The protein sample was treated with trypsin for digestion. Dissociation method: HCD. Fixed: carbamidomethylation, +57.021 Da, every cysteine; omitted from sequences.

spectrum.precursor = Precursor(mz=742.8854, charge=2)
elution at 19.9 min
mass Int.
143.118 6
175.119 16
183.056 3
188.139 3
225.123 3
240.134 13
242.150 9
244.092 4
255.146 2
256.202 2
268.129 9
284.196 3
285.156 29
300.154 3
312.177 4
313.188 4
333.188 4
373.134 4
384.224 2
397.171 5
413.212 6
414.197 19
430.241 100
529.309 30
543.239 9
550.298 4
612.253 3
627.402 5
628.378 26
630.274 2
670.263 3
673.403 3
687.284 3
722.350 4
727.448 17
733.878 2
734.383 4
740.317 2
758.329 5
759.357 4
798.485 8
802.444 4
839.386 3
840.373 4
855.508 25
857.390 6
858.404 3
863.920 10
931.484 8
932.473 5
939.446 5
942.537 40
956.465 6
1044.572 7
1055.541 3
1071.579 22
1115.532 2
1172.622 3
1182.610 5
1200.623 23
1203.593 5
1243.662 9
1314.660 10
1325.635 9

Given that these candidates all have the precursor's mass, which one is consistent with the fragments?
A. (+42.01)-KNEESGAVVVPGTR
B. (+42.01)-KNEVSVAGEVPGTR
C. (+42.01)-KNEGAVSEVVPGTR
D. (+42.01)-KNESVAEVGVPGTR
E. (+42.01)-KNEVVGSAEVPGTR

Option A: (+42.01)-KNEESGAVVVPGTR.

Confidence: 99%
Peaks accounted for:
- a1, 143.12
- y1, 175.12
- internal NE, 244.09
- b2-NH3, 268.13
- b2, 285.16
- y3, 333.19
- internal NEE, 373.13
- b3-NH3, 397.17
- y4-NH3, 413.21
- b3, 414.20
- y4, 430.24
- y5, 529.31
- b4, 543.24
- y6, 628.38
- b5, 630.27
- b6-NH3, 670.26
- y7, 727.45
- prec-H2O²⁺, 733.88
- prec-NH3²⁺, 734.38
- b7-H2O, 740.32
- b7, 758.33
- y8, 798.49
- b8-H2O, 839.39
- b8-NH3, 840.37
- y9, 855.51
- b8, 857.39
- b9-NH3, 939.45
- y10, 942.54
- b9, 956.47
- b10, 1055.54
- y11, 1071.58
- y12-H2O, 1182.61
- y12, 1200.62
- y13, 1314.66